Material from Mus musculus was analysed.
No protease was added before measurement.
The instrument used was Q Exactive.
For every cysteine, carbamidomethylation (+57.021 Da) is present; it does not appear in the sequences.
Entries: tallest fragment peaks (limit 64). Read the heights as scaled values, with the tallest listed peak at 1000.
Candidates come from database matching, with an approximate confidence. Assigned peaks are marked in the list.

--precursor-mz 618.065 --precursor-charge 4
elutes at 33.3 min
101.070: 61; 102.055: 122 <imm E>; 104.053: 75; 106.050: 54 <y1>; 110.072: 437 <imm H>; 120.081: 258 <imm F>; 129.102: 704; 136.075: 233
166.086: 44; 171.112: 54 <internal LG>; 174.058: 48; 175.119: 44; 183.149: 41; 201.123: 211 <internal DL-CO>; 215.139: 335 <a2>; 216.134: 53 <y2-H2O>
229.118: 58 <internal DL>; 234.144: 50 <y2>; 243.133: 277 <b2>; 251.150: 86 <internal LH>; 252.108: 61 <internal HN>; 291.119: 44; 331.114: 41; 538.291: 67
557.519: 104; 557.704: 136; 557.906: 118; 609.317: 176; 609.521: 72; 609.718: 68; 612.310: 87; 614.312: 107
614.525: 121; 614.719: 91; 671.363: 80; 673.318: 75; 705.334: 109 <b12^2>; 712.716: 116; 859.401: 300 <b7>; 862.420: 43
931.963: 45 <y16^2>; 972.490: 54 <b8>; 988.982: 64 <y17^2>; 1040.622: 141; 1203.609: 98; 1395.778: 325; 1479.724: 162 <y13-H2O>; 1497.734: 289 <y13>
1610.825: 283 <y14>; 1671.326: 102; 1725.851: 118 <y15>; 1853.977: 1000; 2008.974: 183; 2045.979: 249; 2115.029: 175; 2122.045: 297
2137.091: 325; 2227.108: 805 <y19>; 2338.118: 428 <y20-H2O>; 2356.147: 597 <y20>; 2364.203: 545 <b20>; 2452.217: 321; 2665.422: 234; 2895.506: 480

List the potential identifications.
IELHNHDLGENHHLRVSFSKS
Certainty: firm, 99%
Next best: n/a

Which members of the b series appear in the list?
b2, b7, b8, b12 and b20.

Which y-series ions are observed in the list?
y1, y2, y13, y14, y15, y16, y17, y19 and y20.

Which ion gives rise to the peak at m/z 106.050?
The ion observed at m/z 106.050 is y1. It represents the last residue (S), charge 1+.